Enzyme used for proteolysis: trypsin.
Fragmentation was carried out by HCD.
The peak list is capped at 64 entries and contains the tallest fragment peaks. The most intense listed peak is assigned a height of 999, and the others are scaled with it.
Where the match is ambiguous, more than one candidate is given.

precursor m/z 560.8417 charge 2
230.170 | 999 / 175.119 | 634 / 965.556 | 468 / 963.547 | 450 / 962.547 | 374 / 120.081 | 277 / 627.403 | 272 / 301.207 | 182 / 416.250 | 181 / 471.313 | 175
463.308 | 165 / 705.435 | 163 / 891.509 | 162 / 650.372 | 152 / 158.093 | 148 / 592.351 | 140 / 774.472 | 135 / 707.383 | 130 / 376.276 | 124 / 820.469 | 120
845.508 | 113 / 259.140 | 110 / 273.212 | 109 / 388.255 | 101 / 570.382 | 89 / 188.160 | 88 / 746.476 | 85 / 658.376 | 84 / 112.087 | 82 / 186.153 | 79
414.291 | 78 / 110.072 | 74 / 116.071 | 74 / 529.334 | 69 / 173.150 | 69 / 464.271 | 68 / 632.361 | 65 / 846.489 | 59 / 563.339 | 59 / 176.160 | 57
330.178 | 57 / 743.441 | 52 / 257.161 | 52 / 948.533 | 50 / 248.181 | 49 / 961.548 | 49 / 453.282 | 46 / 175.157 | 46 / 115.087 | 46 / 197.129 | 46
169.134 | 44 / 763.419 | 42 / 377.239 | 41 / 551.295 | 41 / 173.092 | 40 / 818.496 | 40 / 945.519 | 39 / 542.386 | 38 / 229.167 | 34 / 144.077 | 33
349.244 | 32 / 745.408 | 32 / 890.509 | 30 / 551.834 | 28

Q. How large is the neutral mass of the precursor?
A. By the relation M = (m/z − 1.00728) × 2, M is 1119.669 Da.

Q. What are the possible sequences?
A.
#1 (+229.16)-ALGVGFATR - 0.99

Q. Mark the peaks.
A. 230.170: cleaved tag; 175.119: y1; 120.081: F immonium; 627.403: b5; 301.207: b1; 471.313: b3; 158.093: y1-17; 774.472: b6; 707.383: y7; 820.469: y8; 845.508: b7; 259.140: y2-17; 273.212: a1; 570.382: b4; 746.476: a6; 112.087: R-17 immonium; 414.291: b2; 330.178: y3-17; 551.295: y5; 542.386: a4; 551.834: precursor-18^2

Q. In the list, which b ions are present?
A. b1, b2, b3, b4, b5, b6 and b7.

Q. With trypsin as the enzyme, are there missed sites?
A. Count: 0.